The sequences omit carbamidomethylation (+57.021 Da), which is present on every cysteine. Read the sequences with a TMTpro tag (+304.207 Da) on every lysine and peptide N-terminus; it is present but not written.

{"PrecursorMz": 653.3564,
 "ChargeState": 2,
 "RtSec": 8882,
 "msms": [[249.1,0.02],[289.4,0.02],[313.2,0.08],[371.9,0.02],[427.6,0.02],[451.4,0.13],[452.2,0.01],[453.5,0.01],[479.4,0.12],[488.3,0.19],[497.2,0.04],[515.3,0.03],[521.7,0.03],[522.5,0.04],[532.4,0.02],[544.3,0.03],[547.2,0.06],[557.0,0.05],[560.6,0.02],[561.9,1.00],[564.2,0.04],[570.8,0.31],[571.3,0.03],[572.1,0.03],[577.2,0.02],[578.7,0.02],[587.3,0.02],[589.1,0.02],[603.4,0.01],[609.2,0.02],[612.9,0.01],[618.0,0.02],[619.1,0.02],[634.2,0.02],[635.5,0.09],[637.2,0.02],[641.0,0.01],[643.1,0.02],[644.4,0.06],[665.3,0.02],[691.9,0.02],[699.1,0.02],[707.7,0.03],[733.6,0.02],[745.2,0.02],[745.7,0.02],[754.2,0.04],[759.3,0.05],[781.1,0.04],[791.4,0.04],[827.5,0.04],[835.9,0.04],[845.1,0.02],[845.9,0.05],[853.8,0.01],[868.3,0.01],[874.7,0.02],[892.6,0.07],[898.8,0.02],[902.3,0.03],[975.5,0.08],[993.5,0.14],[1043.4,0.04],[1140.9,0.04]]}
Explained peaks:
| m/z | ion |
|---|---|
| 993.5 | b6 |
| 313.2 | y2 |
| 975.5 | b6-18 |
| 892.6 | b5 |
| 547.2 | b2 |
| 759.3 | y6 |
| 497.2 | y4-18 |
| 791.4 | b4 |
| 515.3 | y4 |
First choice: IEPFTTFF (0.85)
PTMs: only the fixed ones | Molecular formula: C59[13C]7H93N9[15N]2O16 | Calculated monoisotopic mass: 1304.6977 Da | Mass error: +0.4 ppm | Explained intensity: 16% | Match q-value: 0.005 | Taxon: Mus musculus | Neutral mass: 1304.698 Da | Termini: one end was not made by the enzyme | Residues whose order the peaks leave open: I1-E2, P3-F4

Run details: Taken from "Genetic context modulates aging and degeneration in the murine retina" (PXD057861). Origin (species): Mus musculus. Conditions of this sample: material: retina; mixed conditions: nine mouse strains at 4, 12 and 18 months, both sexes, plus pooled carrier channel. Cleaved with trypsin. Instrument and fragmentation method: Orbitrap Eclipse, CID. Fragment tolerance: 0.5 m/z.